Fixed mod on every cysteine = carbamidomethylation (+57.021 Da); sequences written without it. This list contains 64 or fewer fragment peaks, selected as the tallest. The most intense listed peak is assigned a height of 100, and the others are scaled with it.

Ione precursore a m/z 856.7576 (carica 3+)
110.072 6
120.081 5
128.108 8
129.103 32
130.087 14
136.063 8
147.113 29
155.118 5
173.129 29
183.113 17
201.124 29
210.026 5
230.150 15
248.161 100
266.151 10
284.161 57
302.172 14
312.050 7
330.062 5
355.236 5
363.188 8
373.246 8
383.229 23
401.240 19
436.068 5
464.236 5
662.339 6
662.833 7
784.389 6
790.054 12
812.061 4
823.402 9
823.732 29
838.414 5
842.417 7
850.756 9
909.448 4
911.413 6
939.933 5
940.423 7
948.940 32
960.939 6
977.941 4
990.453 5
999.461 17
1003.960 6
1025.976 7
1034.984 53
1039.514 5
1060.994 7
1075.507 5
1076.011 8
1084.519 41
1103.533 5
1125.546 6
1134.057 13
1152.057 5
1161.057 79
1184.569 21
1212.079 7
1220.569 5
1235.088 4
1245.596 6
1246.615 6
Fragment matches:
ion	m/z
y1	147.113
y2	248.161
y3	363.188
y4	464.236
y17++	948.940
y18++	999.461
y19++	1034.984
y20++	1084.519
y21++	1134.057
y22++	1184.569
y22+++	790.054
y23+++	823.732
b2	201.124
b3	302.172
b4	401.240
b22++	1161.057
y1-H2O	129.103
y1-NH3	130.087
y2-H2O	230.150
y17-H2O++	939.933
y17-NH3++	940.423
y18-H2O++	990.453
y19-H2O++	1025.976
y20-H2O++	1075.507
y20-NH3++	1076.011
y21-NH3++	1125.546
b2-H2O	183.113
b3-H2O	284.161
b4-H2O	383.229
b22-H2O++	1152.057
a2	173.129
a4	373.246
p-H2O+++	850.756
Ranked matches:
- VTTVVATPGQGPDRPQEVSYTDTK plus a sodium ion in place of a proton (+21.982 Da), site not determined | 90%
Protein: Glycogen synthase kinase-3 beta (GSK3B, P49841)
Residues: 37-60
Organism: Homo sapiens

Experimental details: organism=Homo sapiens. Experimental condition: material: recombinant tau 0N4R protein; genotype: wild type tau; treatment: PKA then GSK-3beta phosphorylation. The enzyme used for digestion was trypsin. Run on Q Exactive.